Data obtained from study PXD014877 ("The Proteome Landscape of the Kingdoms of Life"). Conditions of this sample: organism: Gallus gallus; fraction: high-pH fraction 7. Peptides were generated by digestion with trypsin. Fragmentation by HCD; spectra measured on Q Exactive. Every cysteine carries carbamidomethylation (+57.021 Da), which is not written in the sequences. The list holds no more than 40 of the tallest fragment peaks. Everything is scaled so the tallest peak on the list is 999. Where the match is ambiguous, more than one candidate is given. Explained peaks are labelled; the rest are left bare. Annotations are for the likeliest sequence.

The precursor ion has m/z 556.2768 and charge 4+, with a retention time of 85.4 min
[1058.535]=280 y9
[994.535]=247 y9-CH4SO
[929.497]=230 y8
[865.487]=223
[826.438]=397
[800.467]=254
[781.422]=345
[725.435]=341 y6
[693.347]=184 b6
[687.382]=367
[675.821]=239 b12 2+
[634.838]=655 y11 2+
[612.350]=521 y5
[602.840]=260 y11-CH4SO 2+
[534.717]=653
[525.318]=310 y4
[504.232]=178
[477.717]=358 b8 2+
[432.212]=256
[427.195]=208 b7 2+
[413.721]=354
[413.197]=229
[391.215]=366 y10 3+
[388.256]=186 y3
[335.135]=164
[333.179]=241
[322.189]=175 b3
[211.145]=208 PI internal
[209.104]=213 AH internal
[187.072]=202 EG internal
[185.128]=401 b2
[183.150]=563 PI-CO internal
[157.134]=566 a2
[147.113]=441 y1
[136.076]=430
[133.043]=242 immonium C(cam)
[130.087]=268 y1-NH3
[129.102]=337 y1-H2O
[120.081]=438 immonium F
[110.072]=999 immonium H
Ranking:
- IAHSFHCTPIEGM[Oxidation]LSHQLK (99%)
Mods: oxidation on M13
Precursor error: +0.4 ppm
Matched intensity: 70%
Backbone bonds with an ion: 14 of 18
Organism: Gallus gallus
Measured neutral mass: 2221.078 Da